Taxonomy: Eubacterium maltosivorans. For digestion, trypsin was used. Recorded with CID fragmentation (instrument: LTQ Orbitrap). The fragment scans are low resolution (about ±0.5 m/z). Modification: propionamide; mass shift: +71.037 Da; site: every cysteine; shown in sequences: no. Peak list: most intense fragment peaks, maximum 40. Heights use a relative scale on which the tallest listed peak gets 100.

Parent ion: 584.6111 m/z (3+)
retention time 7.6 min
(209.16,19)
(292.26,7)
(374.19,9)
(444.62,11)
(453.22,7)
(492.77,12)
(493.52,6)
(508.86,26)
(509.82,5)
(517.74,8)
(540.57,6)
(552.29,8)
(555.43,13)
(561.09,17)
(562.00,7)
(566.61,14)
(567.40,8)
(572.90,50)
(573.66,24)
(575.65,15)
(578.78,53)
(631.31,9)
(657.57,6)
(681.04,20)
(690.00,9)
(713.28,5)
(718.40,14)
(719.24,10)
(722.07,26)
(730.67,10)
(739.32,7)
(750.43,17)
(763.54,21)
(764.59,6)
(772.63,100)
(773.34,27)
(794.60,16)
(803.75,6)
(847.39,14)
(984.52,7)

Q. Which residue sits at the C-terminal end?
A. Residue: lysine (K).

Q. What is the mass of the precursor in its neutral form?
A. 1750.811 Da, calculated as (m/z − 1.00728) × 3.

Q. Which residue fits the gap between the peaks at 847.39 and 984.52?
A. A difference of 137.13 is observed; it matches histidine (H), residue mass 137.06.

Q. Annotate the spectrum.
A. y3 = 374.19, y6 = 631.31, y7 = 718.40, y8 = 847.39, y9 = 984.52, y9 2+ = 492.77, y12 2+ = 657.57, y13 2+ = 722.07, y14 2+ = 772.63, b2 = 209.16, b8 2+ = 453.22, b9 2+ = 517.74, b13 2+ = 690.00, b14 2+ = 739.32, y14-H2O 2+ = 763.54, b3-H2O = 292.26, b9-H2O 2+ = 508.86, b10-H2O 2+ = 552.29, b13-H2O 2+ = 681.04, b10 2+ or y15 3+ = 561.09, parent-H2O 3+ = 578.78

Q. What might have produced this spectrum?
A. AHTEESIHESGAEVQK (prob. 0.99)